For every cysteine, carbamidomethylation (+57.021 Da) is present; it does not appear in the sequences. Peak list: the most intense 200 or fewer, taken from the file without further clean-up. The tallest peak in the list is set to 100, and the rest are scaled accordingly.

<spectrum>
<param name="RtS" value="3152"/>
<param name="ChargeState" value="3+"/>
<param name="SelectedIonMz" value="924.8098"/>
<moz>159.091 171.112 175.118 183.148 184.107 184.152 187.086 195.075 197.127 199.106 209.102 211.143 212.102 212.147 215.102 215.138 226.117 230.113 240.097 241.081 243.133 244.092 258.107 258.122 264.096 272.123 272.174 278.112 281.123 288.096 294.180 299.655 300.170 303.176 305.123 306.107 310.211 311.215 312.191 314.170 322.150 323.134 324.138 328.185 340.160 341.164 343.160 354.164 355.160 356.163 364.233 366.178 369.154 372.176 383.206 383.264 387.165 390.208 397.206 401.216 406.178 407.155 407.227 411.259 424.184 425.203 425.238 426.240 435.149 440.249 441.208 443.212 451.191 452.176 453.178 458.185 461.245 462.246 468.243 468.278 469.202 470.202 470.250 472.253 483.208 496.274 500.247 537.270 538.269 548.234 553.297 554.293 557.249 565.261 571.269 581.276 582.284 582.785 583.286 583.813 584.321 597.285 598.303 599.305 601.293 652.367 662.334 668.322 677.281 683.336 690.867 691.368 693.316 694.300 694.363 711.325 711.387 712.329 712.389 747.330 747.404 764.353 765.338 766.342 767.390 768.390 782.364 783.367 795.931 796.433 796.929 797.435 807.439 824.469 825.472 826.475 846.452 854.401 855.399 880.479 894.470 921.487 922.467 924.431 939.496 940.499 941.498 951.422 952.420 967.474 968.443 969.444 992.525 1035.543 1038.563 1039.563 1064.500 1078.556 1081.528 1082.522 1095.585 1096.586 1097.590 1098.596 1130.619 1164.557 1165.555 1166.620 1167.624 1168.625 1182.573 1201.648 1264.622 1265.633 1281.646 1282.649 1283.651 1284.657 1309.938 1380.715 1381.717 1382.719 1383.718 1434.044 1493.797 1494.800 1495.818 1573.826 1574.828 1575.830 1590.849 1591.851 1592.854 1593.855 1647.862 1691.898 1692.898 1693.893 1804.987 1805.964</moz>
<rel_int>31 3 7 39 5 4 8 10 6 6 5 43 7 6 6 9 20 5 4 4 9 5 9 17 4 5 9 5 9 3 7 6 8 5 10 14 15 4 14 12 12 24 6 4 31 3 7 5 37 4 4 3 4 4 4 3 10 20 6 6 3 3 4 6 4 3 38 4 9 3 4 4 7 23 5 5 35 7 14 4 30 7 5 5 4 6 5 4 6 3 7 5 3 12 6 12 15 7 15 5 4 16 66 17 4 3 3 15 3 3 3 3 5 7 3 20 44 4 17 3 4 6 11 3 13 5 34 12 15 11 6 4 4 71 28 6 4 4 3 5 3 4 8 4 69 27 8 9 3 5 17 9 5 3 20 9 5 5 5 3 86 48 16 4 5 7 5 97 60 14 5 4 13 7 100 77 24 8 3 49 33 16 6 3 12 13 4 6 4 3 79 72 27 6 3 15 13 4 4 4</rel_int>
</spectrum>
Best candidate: NPQELEAWLTPLVDAGVDIIHASQR
Conf.: secure, 99%
Mass error: -6.0 ppm; Intensity explained: 90%; Cleavages seen: 23 of 24; Residues the ladder does not order: N1-P2
Matched peaks: 1281.646 y12 | 1166.620 y11 | 1095.585 y10 | 1590.849 y15 | 1282.649 y12 13C | 1591.851 y15 13C | 824.469 y7 | 939.496 y8 | 598.303 y5 | 1167.624 y11 13C | 1380.715 y13 | 1096.586 y10 13C | 711.387 y6 | 211.143 internal PL | 183.148 internal PL-CO | 425.238 internal PLVD | 355.160 internal PQE | 461.245 y4 | 782.364 b7 | 1381.717 y13 13C | 159.091 immonium W | 340.160 b3 | 469.202 b4 | 825.472 y7 13C | 1592.854 y15 13C2 | 940.499 y8 13C | 1283.651 y12 13C2 | 323.134 b3-NH3 | 452.176 b4-NH3 | 1038.563 y9 | 226.117 internal PQ | 390.208 y3 | 711.325 b6 | 712.389 y6 13C | 258.122 internal AW | 599.305 y5 13C | 968.443 b8 | 1097.590 y10 13C2 | 1382.719 y13 13C2 | 597.285 internal PQELE | 795.931 y15(2+) | 1691.898 y16 | 310.211 internal PLV | 582.284 b5 | 668.322 internal PQELEA | 1168.625 y11 13C2 | 312.191 internal LTP | 468.243 internal PQEL | 1692.898 y16 13C | 1264.622 y12-NH3 | 1494.800 y14 13C | 322.150 b3-H2O | 565.261 b5-NH3 | 783.367 b7 13C | 1493.797 y14 | 314.170 internal LEA | 581.276 y5-NH3 | 765.338 b7-NH3 | 796.433 y15(2+) 13C | 195.075 b2-NH3 | 387.165 internal EAW | 969.444 b8 13C | 1039.563 y9 13C | 243.133 internal EL | 951.422 b8-NH3 | 272.174 internal WL-CO | 258.107 internal QE | 215.138 internal LT | 941.498 y8 13C2 | 300.170 internal WL | 1284.657 y12 13C3 | 922.467 y8-NH3 | 694.300 b6-NH3 | 343.160 internal VDAG | 1164.557 b10-H2O | 212.102 b2 | 470.202 b4 13C | 1265.633 y12-NH3 13C | 175.118 y1 | 462.246 y4 13C | 553.297 internal PLVDAG | 451.191 b4-H2O | 294.180 internal LTP-H2O | 1593.855 y15 13C3 | 215.102 internal VD | 796.929 y15(2+) 13C2 | 197.127 internal LT-H2O | 764.353 b7-H2O | 299.655 y5(2+) | 324.138 b3-NH3 13C | 496.274 internal PLVDA | 826.475 y7 13C2 | 1573.826 y15-NH3 | 411.259 internal TPLV | 1383.718 y13 13C3 | 212.147 internal PL 13C | 199.106 internal TP | 401.216 internal WLT | 1182.573 b10 | 209.102 internal HA | 272.123 internal GVD | 500.247 internal LEAW | 472.253 internal AWLT | 1078.556 y10-NH3 | 1081.528 b9 | 554.293 a5 | 230.113 internal QE-CO | 1165.555 b10-H2O 13C | 184.107 a2 | 583.813 y11(2+) | 453.178 b4-NH3 13C | 693.316 b6-H2O | 470.250 y8(2+) | 303.176 y2 | 354.164 internal ELE-H2O | 244.092 internal DAG | 1064.500 b9-NH3 | 807.439 y7-NH3 | 712.329 b6 13C | 1574.828 y15-NH3 13C | 921.487 y8-H2O | 356.163 internal PQE 13C | 426.240 internal PLVD 13C | 1693.893 y16 13C2 | 797.435 y15(2+) 13C3 | 372.176 internal ELE | 311.215 internal PLV 13C | 383.206 internal WLT-H2O | 1804.987 y17 | 364.233 internal IIH | 846.452 y16(2+) | 184.152 internal PL-CO 13C | 369.154 internal EAW-H2O | 441.208 a4 | 328.185 internal LVD | 240.097 internal QE-H2O | 1098.596 y10 13C3 | 443.212 internal ELEA | 747.404 y14(2+) | 952.420 b8-NH3 13C | 341.164 b3 13C | 1575.830 y15-NH3 13C2 | 1082.522 b9 13C | 766.342 b7-NH3 13C | 171.112 internal TP-CO | 694.363 y6-NH3 | 690.867 y13(2+) | 683.336 a6 | 691.368 y13(2+) 13C

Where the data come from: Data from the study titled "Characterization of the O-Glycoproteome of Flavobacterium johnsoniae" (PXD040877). In terms of species, the sample is from Flavobacterium johnsoniae UW101. Sample details: strain: UW101; material: soluble fraction; extract: SDS-PAGE gel bands, trypsin digest. Digestion of the proteins employed trypsin. The spectra were recorded on Orbitrap Fusion Lumos.